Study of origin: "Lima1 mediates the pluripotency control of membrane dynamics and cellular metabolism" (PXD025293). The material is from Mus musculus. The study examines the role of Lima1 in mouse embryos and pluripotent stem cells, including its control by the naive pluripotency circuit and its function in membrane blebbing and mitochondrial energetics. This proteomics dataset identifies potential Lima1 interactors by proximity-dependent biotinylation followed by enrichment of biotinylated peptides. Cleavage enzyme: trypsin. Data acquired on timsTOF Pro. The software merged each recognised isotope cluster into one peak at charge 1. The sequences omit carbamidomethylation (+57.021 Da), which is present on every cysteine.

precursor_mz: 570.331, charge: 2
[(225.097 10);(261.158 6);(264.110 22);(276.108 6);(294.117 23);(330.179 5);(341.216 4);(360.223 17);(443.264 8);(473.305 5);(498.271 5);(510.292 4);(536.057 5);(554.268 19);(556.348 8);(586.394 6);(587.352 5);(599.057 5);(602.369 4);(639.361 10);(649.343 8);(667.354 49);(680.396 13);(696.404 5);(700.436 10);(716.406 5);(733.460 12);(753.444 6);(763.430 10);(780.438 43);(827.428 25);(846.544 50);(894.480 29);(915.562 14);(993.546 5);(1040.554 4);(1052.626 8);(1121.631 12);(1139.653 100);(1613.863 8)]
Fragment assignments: 360.22 (y3+ +NVK) | 473.31 (y4+ +I) | 586.39 (y5+ +L) | 733.46 (y6+ +F) | 846.54 (y7+ +I) | 915.56 (y8+ +S[Dehydrated]) | 1052.63 (y9+ +H) | 225.10 (b2+ +SH) | 294.12 (b3+ +S[Dehydrated]) | 554.27 (b5+ +IF) | 667.35 (b6+ +L) | 780.44 (b7+ +I) | 894.48 (b8+ +N) | 993.55 (b9+ +V) | 276.11 (b3-H2O+) | 649.34 (b6-H2O+) | 639.36 (a6+) | 1139.65 (prec+) | 261.16 (internal IF) | 330.18 (internal S[Dehydrated]IF) | 341.22 (internal LIN) | 443.26 (internal S[Dehydrated]IFL)
Peptide: SHS[Dehydrated]IFLINVK
Match confidence: fairly high, 90%
Mods: dehydration on S3 | Formula: C54H86N14O13 | Calculated mass: 1138.6499 Da | Share of listed intensity explained: 74% | Backbone bonds with an ion: 9 of 9 | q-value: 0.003 | Protein's organism: Mus musculus | Neutral mass: 1138.647 Da | Residues the ladder does not order: none